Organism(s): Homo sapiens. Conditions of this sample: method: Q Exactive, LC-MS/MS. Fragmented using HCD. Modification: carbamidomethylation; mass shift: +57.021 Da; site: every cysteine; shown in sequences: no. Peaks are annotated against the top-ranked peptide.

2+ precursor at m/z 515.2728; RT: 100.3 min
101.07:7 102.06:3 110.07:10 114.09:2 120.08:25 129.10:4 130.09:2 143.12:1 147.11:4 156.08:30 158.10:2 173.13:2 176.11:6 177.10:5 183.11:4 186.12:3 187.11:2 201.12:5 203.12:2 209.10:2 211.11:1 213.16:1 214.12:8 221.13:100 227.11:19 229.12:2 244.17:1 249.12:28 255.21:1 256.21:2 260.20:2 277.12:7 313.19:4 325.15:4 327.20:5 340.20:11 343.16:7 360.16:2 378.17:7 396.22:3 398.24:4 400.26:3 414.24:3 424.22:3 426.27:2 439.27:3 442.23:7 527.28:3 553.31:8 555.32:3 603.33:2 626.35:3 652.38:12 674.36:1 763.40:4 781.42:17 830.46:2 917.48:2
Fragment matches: 156.08 -> y1 +H | 227.11 -> y2 +A | 340.20 -> y3 +L | 439.27 -> y4 +V | 553.31 -> y5 +N | 652.38 -> y6 +V | 781.42 -> y7 +E | 249.12 -> b2 +TF | 378.17 -> b3 +E | 209.10 -> y2-H2O | 360.16 -> b3-H2O | 221.13 -> a2 | 186.12 -> internal VN-CO | 201.12 -> internal EV-CO | 211.11 -> internal EV-H2O | 213.16 -> internal VL | 214.12 -> internal VN | 229.12 -> internal EV | 277.12 -> internal FE | 313.19 -> internal VNV | 325.15 -> internal EVN-H2O | 327.20 -> internal NVL | 343.16 -> internal EVN | 398.24 -> internal NVLA | 426.27 -> internal VNVL | 442.23 -> internal EVNV | 102.06 -> imm E | 110.07 -> imm H | 120.08 -> imm F
Putative peptide: TFEVNVLAH
Confidence: 99%
Runners-up: none
PTMs: none
Monoisotopic mass: 1028.5291 Da
Error: +1.9 ppm
Bonds covered: 7 of 8
Organism: Homo sapiens
Neutral mass: 1028.531 Da
Residues the ladder does not order: T1-F2